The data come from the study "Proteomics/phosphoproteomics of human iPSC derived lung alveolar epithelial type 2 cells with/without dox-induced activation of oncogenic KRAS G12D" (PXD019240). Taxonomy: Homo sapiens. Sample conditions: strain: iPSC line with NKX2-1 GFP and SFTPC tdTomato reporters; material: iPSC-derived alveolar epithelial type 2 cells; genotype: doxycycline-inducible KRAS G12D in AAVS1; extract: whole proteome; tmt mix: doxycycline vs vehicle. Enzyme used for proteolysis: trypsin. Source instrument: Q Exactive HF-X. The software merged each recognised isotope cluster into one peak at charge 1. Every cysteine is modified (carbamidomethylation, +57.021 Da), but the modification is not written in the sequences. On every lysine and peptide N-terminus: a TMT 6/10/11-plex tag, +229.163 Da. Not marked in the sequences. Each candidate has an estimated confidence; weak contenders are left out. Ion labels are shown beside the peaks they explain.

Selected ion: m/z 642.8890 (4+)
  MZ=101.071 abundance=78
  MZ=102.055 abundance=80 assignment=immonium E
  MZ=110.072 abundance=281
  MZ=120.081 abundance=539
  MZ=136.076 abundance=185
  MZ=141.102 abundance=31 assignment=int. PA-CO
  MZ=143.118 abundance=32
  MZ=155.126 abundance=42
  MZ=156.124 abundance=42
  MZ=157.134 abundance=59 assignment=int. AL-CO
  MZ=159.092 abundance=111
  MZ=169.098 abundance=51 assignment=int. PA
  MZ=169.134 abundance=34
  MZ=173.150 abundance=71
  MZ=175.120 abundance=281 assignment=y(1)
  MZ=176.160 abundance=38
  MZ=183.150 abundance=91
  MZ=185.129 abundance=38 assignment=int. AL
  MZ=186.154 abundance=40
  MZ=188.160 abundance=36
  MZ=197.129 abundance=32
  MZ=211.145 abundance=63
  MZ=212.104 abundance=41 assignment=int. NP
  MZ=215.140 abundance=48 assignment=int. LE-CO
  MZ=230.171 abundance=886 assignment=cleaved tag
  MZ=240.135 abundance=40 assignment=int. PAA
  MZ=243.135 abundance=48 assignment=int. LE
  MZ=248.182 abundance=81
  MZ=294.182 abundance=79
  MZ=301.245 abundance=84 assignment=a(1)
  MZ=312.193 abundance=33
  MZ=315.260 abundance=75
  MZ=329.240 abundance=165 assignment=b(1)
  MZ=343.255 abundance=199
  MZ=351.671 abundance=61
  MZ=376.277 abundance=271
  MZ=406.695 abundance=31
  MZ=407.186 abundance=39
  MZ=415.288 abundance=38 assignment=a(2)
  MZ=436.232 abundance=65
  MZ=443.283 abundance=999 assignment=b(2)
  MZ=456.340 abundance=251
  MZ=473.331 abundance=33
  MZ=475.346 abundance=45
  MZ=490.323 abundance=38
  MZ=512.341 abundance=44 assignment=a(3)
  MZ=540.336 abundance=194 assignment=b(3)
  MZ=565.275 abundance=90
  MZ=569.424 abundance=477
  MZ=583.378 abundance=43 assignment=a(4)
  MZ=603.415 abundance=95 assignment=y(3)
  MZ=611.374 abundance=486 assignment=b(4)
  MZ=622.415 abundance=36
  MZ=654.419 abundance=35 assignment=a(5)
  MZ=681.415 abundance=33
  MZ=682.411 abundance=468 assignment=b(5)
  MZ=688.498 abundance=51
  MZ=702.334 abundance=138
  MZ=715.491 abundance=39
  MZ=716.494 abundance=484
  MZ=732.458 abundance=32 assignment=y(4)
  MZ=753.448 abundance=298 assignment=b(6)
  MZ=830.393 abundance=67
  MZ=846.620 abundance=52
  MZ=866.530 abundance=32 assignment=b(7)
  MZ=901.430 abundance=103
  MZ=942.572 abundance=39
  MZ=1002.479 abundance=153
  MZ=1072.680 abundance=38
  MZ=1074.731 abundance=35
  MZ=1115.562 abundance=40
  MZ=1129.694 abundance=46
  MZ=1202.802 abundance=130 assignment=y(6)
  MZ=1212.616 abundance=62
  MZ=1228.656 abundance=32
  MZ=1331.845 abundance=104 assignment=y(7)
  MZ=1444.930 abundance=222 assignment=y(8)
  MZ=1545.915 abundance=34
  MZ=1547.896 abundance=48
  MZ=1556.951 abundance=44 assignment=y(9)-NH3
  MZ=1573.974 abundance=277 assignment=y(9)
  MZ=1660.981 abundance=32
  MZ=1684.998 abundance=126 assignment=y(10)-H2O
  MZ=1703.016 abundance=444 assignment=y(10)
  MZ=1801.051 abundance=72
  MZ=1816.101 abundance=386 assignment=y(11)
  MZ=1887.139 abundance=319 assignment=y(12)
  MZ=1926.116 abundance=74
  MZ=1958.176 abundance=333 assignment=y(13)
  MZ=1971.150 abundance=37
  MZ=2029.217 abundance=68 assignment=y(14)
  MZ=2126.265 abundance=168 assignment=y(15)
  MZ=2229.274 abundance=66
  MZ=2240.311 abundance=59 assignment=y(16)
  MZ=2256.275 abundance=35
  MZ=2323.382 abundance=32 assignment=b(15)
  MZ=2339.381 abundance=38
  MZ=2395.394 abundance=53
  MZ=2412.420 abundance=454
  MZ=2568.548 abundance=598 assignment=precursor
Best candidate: VNPAAALEELEKIEKAR
Chance of being right: 99%
PTMs: only the fixed ones
Monoisotopic mass: 2567.5255 Da
Intensity explained: 57%
Species: Homo sapiens